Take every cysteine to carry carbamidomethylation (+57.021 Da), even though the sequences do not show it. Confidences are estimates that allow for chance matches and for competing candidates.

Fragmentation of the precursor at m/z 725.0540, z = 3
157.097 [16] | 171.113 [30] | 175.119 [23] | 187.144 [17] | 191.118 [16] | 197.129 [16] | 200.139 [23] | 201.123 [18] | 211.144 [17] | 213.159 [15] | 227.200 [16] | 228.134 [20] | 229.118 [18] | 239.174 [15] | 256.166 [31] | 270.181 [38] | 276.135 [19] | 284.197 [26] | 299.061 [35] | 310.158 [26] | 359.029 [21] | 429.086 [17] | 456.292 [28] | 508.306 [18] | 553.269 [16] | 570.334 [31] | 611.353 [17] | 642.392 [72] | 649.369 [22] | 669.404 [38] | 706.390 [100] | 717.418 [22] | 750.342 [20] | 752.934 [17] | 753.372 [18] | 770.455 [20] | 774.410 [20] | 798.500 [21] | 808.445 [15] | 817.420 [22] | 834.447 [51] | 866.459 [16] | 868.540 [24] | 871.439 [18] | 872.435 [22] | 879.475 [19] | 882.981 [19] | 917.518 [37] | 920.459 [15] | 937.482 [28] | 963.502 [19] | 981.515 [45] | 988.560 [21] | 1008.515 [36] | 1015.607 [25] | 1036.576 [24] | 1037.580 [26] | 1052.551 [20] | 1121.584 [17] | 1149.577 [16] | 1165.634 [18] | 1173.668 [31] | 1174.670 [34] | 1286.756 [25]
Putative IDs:
- AALLNQYYALAFQGTLIM[Oxidation]R - 99%
Modified residues: oxidation on M18 | Precursor error: +0.0 ppm | Protein: Bifunctional glutamate/proline--tRNA ligase (GluProRS, P28668) | Residues: 223-241 | Protein's organism: Drosophila melanogaster | Observed mass: 2172.140 Da | Stretches of unproven order: A1-L3, L4-Q6, T15-M18
Interpreted peaks:
175.119  y1
649.369  y5
706.390  y6
834.447  y7
981.515  y8
1052.551  y9
1165.634  y10
256.166  b3
611.353  b6
774.410  b7
937.482  b8
1008.515  b9
1121.584  b10
642.392  y6-CH4SO
770.455  y7-CH4SO
817.420  y7-NH3
917.518  y8-CH4SO
963.502  y8-H2O
988.560  y9-CH4SO
920.459  b8-NH3
Probable second peptide in the scan: VGLIDETANNKEEAIEKCVAFIGTFAKVNPLAR (5+, m/z 724.39): b2 157.097, b3 270.181, y4 456.292, y5 570.334, y6 669.404, y8 868.540, y9 1015.607, y11 1173.668, y12 1286.756

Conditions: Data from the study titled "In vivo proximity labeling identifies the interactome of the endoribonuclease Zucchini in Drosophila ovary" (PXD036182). The sample is from Drosophila melanogaster. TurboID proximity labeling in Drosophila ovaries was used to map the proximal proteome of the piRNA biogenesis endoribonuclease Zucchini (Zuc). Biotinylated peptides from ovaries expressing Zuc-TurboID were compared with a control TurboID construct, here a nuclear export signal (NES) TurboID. Digestion of the proteins employed trypsin. The measurements used Orbitrap Eclipse as the mass spectrometer and HCD for fragmentation.